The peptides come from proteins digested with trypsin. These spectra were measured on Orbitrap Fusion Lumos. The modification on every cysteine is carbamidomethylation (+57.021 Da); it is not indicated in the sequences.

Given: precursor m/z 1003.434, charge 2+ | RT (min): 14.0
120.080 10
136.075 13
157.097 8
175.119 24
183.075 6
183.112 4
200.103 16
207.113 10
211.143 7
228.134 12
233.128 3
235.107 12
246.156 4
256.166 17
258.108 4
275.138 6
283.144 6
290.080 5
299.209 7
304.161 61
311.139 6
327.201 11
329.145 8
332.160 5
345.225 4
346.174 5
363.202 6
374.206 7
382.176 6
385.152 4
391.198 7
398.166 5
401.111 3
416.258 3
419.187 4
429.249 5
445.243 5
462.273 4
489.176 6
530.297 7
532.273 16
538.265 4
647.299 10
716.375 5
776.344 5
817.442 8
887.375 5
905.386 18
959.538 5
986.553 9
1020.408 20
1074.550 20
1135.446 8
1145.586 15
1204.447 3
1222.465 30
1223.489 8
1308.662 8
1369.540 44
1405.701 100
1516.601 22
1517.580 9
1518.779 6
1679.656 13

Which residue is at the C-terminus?
The residue is arginine (R).

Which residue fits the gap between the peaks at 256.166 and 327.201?
The match is alanine (A): gap 71.035, residue mass 71.037.

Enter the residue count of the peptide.
It contains 17 residues.

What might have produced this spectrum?
VGVAYFFSDDEEDLDER
Assignment confidence: 0.99

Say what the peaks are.
120.080 [imm F]; 136.075 [imm Y]; 157.097 [b2]; 175.119 [y1]; 207.113 [internal AY-CO]; 228.134 [internal GVA]; 235.107 [internal AY]; 256.166 [b3]; 283.144 [internal YF-CO]; 299.209 [a4]; 304.161 [y2]; 311.139 [internal YF]; 327.201 [b4]; 382.176 [internal AYF]; 391.198 [internal GVAY]; 419.187 [y3]; 532.273 [y4]; 647.299 [y5]; 776.344 [y6]; 887.375 [y7-H2O]; 905.386 [y7]; 1020.408 [y8]; 1135.446 [y9]; 1204.447 [y10-H2O]; 1222.465 [y10]; 1369.540 [y11]; 1516.601 [y12]; 1679.656 [y13]
Probable second peptide in the scan: AQECLPYAAWCQLAVAR, charge 2, m/z 1003.98; its peaks: 200.103 [b2]; 246.156 [y2]; 329.145 [b3]; 345.225 [y3]; 416.258 [y4]; 489.176 [b4]; 1074.550 [y9]; 1145.586 [y10]; 1405.701 [y12]; 1518.779 [y13]